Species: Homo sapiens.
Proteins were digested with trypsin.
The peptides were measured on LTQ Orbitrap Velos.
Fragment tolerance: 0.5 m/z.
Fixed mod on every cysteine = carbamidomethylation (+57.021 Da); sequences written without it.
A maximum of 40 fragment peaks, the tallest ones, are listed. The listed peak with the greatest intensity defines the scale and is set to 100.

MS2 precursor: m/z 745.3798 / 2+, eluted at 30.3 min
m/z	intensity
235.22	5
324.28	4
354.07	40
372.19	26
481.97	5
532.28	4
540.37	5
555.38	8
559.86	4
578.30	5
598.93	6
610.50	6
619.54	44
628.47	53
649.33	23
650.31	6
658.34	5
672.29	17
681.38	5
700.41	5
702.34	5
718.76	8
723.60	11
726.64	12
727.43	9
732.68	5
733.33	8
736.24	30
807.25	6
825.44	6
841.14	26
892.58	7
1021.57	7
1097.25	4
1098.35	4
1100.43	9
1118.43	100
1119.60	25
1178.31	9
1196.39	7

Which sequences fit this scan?
SFHPEQDAGKVFK
Estimated probability: 0.99
Alternatives: -

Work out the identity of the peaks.
235.22	b2
354.07	b3-H2O
372.19	b3
559.86	y10²⁺
578.30	y5
619.54	y11-H2O²⁺
628.47	y11²⁺
649.33	y6
650.31	y6 13C
672.29	b12²⁺
736.24	p-H2O²⁺
841.14	b7
892.58	y8
1021.57	y9
1100.43	y10-H2O
1118.43	y10
1119.60	y10 13C
1196.39	b11

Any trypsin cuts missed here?
1 in total, after K10.

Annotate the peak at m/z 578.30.
The identity of the m/z 578.30 peak is y5: the last 5 residues (GKVFK), charge 1+.

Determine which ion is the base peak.
The identity of the m/z 1118.43 peak is y10: the last 10 residues (PEQDAGKVFK), charge 1+.